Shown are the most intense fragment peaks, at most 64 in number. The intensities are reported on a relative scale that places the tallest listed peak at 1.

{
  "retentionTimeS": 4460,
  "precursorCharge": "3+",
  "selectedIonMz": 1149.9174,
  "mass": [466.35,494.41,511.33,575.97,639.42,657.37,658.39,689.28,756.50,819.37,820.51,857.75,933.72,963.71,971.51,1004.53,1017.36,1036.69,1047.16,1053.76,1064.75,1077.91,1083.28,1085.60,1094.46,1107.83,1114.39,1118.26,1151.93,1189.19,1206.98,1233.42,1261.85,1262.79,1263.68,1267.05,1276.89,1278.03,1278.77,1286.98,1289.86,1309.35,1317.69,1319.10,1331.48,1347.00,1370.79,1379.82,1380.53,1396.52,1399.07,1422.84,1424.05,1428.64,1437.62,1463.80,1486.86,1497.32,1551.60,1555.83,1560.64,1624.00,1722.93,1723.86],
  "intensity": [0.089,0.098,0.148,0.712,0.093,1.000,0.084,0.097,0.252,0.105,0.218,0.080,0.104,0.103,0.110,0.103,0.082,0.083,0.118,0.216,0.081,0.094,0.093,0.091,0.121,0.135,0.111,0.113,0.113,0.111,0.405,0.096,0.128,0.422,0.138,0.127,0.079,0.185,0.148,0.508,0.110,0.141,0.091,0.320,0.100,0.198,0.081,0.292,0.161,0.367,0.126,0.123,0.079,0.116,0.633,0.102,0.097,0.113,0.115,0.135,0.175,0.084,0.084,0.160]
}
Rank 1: SIQFVDWC[Carbamidomethyl]PTGFK[Carbamidomethyl]VGINYQPPTVVPGGDLAK, probability 0.65
Peak assignments: 657.37 y7, 756.50 y8, 1053.76 y11, 575.97 y12²⁺, 1278.77 y13, 1555.83 y15, 1107.83 y21²⁺, 1206.98 y23²⁺, 1286.98 y24²⁺, 1379.82 y25²⁺, 1437.62 y26²⁺, 1486.86 y27²⁺, 1560.64 y28²⁺, 1083.28 y29³⁺, 1722.93 b14, 1085.60 b18²⁺, 1347.00 b23²⁺, 1396.52 b24²⁺, 639.42 y7-H2O, 1370.79 y25-H2O²⁺, 1189.19 b20-H2O²⁺, 658.39 y7 M+1

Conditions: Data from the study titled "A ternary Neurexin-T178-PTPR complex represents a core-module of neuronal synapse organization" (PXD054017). Species listed for the study: Mus musculus and Rattus norvegicus. Sample conditions: material: brain membrane fraction; treatment: affinity purification with anti-RTN4R; method: Orbitrap Elite, CID top10. Digestion protease: trypsin. Fragment m/z values are accurate only to about 0.5.